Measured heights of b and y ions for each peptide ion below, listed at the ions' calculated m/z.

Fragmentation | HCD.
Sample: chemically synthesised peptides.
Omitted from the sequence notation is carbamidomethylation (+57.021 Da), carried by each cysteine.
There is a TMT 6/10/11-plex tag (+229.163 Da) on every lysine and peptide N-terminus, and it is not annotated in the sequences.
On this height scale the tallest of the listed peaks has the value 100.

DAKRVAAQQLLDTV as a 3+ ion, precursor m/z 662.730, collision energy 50
<pre>
118.0863:34 <y1>
219.1339:50 <y2>
345.1971:56 <b1>
387.2497:20 <b3++>
416.2343:14 <b2>
465.3003:23 <b4++>
514.8345:10 <b5++>
550.3530:31 <b6++>
585.8716:57 <b7++>
649.9009:100 <b8++>
713.9302:40 <b9++>
</pre>

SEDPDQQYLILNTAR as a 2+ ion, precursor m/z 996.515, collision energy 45
<pre>
175.1190:30 <y1>
246.1561:9 <y2>
317.2022:21 <b1>
347.2037:6 <y3>
446.2448:24 <b2>
461.2467:6 <y4>
561.2718:100 <b3>
574.3307:6 <y5>
658.3245:3 <b4>
687.4148:4 <y6>
773.3515:32 <b5>
800.4988:3 <y7>
901.4100:12 <b6>
963.5622:3 <y8>
1029.4686:11 <b7>
1091.6207:1 <y9>
1192.5320:3 <b8>
1219.6793:6 <y10>
1431.7590:4 <y12>
</pre>

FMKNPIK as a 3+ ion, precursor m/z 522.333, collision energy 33
<pre>
293.7099:6 <y3++>
376.2757:43 <y1>
377.2386:21 <b1>
433.2721:31 <b3++>
489.3598:9 <y2>
490.2936:100 <b4++>
508.2791:9 <b2>
529.3604:26 <y5++>
538.8200:13 <b5++>
586.4125:54 <y3>
594.8806:35 <y6++>
595.3620:42 <b6++>
700.4555:14 <y4>
865.5370:2 <b3>
979.5800:3 <b4>
</pre>

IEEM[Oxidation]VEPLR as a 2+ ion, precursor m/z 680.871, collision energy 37
<pre>
175.1190:80 <y1>
288.2030:3 <y2>
343.2543:36 <b1>
385.2558:100 <y3>
472.2969:35 <b2>
514.2984:8 <y4>
601.3395:43 <b3>
613.3668:14 <y5>
748.3749:16 <b4>
760.4022:1 <y6>
847.4433:7 <b5>
889.4448:1 <y7>
976.4858:12 <b6>
1018.4874:3 <y8>
1186.6227:2 <b8>
</pre>

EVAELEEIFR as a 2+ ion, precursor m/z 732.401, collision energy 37
<pre>
175.1190:66 <y1>
322.1874:10 <y2>
359.2128:73 <b1>
435.2714:38 <y3>
458.2812:34 <b2>
529.3184:29 <b3>
564.3140:37 <y4>
658.3609:80 <b4>
693.3566:8 <y5>
771.4450:48 <b5>
806.4407:34 <y6>
900.4876:67 <b6>
935.4833:14 <y7>
1006.5204:42 <y8>
1029.5302:100 <b7>
1105.5887:53 <y9>
1142.6143:22 <b8>
1289.6826:15 <b9>
</pre>

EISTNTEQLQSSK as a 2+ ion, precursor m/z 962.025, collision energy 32
<pre>
359.2128:100 <b1>
376.2757:41 <y1>
463.3078:40 <y2>
472.2969:72 <b2>
550.3398:78 <y3>
559.3289:38 <b3>
660.3766:31 <b4>
678.3984:64 <y4>
774.4195:30 <b5>
782.9226:1 <y12++>
791.4824:39 <y5>
875.4672:23 <b6>
919.5410:38 <y6>
1004.5098:45 <b7>
1048.5836:24 <y7>
1132.5684:47 <b8>
1149.6312:25 <y8>
1245.6525:33 <b9>
1263.6742:27 <y9>
1364.7219:21 <y10>
1373.7109:26 <b10>
1451.7539:48 <y11>
1460.7430:10 <b11>
1547.7750:8 <b12>
1564.8380:26 <y12>
</pre>

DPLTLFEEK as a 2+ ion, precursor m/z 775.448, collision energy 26
<pre>
345.1971:100 <b1>
376.2757:17 <y1>
442.2499:2 <b2>
505.3183:16 <y2>
555.3340:9 <b3>
603.3526:12 <y8++>
634.3609:10 <y3>
656.3817:10 <b4>
769.4657:12 <b5>
781.4293:20 <y4>
894.5134:11 <y5>
916.5341:7 <b6>
995.5611:10 <y6>
1045.5768:10 <b7>
1108.6451:2 <y7>
1174.6193:10 <b8>
1205.6979:65 <y8>
</pre>